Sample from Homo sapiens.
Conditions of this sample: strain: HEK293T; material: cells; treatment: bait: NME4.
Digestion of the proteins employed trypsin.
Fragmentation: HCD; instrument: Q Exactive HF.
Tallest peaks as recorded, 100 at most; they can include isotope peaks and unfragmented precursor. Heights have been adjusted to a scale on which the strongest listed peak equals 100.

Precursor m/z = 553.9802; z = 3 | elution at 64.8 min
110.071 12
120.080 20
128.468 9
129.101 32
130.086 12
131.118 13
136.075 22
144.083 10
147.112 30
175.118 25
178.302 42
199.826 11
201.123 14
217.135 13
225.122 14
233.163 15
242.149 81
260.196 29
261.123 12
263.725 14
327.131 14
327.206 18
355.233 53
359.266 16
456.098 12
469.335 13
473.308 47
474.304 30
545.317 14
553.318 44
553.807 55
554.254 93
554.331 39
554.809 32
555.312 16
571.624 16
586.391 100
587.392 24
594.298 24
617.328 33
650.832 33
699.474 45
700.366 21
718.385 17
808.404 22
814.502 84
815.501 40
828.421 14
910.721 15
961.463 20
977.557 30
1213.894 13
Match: IQLFDTQDLINVLK (0.99)
Mods: none
Formula: C76H126N18O23
Monoisotopic mass: 1658.9243 Da
Precursor mass error: -3.3 ppm
Backbone bonds with an ion: 10 of 13
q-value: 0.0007
Protein match: FAST kinase domain-containing protein 5, mitochondrial (FASTKD5, Q7L8L6)
Residues: 198-211
Neutral mass: 1658.919 Da
Order not fixed by the main ion series: I1-Q2, F4-D5, T6-Q7
Annotated peaks: 120.08 is immonium F; 129.10 is y1-H2O; 130.09 is y1-NH3; 147.11 is y1; 225.12 is b2-NH3; 242.15 is b2; 260.20 is y2; 355.23 is b3; 359.27 is y3; 473.31 is y4; 586.39 is y5; 587.39 is y5 iso1; 617.33 is b5; 699.47 is y6; 700.37 is b6-H2O; 814.50 is y7; 815.50 is y7 iso1; 828.42 is b7-H2O; 961.46 is b8